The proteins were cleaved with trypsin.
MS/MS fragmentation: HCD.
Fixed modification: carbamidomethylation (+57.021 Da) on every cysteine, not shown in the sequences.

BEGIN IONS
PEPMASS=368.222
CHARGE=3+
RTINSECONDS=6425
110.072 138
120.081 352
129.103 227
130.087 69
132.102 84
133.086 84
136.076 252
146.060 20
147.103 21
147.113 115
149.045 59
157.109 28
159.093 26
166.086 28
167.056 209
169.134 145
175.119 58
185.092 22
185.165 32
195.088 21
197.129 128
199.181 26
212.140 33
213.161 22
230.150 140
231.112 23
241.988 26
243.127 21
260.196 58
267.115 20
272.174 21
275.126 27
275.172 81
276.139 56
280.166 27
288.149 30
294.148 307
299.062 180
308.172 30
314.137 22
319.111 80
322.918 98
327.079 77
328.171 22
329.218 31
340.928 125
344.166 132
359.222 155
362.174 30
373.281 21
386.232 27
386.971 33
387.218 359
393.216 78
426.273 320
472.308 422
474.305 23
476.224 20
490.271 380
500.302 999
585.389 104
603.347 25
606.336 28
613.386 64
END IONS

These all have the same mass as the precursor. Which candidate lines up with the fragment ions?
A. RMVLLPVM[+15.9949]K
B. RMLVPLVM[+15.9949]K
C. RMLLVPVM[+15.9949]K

Selected: A, RMVLLPVM[+15.9949]K. Number of matched b and y ions: 8 for A, 6 for B and 6 for C.

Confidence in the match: near certain, 99%
Annotation: b4 = 500.302, a4 = 472.308, y4 = 490.271, b3 = 387.218, y4-CH4SO = 426.273, y2 = 294.148, y1-H2O = 129.103, a3 = 359.222, y2-CH4SO = 230.150, internal-PVM[+15.9949] = 344.166, y1 = 147.113, a5 = 585.389, y3 = 393.216, y1-NH3 = 130.087, b5 = 613.386, y2-H2O = 276.139, y3-CH4SO = 329.218, b2 = 288.149